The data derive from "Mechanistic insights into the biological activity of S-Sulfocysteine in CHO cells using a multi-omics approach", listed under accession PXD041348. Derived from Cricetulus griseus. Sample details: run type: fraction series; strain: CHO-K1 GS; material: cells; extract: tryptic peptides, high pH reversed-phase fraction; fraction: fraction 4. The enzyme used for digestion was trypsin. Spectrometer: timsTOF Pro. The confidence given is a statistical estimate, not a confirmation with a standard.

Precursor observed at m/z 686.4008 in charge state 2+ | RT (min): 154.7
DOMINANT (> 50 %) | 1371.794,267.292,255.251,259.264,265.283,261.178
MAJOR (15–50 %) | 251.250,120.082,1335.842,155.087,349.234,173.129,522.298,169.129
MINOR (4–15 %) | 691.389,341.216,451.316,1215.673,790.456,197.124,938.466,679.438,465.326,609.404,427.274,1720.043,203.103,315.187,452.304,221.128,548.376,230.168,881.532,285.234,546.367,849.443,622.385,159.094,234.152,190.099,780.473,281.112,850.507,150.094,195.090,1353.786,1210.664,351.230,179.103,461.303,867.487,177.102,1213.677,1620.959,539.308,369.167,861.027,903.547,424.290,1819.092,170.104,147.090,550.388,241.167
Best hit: [TMTpro]-FIGLDSIFR (0.90)
Mods: a TMTpro tag on the N-terminus
Elemental formula: C59[13C]7H103N13[15N]2O16
Precursor mass error: -0.9 ppm
Matched intensity: 19%
Backbone bonds with an ion: 2 of 8
Order not shown by the fragments: F1-G3, L4-D5, S6-R9
Ions assigned:
120.082: imm. F
424.290: a1
522.298: y4
622.385: b3
850.507: b5
1371.794: parent
Likely also present: [TMTpro]-VETGVLK[TMTpro]PGMVVTFAPVNVTTEVK[TMTpro], charge 5, m/z 686.41; its peaks: y2 550.388, y4 780.473, y5 881.532, b6 903.547, b7 1335.842, b10 1620.959, b11 1720.043, b12 1819.092